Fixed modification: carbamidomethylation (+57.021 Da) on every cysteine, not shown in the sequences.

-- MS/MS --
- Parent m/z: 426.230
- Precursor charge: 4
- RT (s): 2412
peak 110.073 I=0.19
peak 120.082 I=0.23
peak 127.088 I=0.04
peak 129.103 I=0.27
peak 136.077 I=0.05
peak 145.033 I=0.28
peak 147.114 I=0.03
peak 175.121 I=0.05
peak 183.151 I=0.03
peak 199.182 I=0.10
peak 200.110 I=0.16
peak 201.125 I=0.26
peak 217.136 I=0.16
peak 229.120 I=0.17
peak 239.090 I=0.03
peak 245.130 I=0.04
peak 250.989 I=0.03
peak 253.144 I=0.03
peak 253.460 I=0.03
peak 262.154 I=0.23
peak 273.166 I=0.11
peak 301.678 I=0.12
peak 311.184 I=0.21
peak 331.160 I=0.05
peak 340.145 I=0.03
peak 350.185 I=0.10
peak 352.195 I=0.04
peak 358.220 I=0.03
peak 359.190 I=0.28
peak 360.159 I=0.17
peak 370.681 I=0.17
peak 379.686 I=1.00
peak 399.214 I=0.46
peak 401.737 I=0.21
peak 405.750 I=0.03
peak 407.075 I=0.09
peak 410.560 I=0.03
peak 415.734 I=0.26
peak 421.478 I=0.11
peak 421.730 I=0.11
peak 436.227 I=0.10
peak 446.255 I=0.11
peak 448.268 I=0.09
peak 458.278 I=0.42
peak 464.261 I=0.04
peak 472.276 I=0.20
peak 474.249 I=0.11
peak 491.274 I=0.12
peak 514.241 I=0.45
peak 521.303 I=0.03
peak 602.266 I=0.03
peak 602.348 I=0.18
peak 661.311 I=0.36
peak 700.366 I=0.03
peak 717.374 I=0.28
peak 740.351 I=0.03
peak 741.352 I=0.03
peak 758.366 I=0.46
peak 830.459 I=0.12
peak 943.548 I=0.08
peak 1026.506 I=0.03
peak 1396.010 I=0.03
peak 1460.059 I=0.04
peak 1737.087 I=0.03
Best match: (ac)-NRYKNILPFDHSR
Confidence: 0.99
Elemental formula: C76H116N24O21 | Monoisotopic mass: 1700.8747 Da | Organism: Homo sapiens | Order not shown by the fragments: N1-I6
Ion assignments: immonium H (110.073); immonium F (120.082); immonium Y (136.077); y1+ (175.121); y3++ (200.110); y2-NH3+ (245.130); y6+++ (253.460); y2+ (262.154); y5++ (331.160); int(PFD) (360.159); y6-H2O++ (370.681); y6++ (379.686); y3+ (399.214); precursor-H2O++++ (421.730); y7++ (436.227); int(RYK) (448.268); b7-NH3++ (464.261); y4+ (514.241); b8++ (521.303); y5+ (661.311); b5-H2O+ (700.366); y6-H2O+ (740.351); y6+ (758.366)

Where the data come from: The specimen is from Homo sapiens. The protease used was trypsin. The fragmentation method was HCD.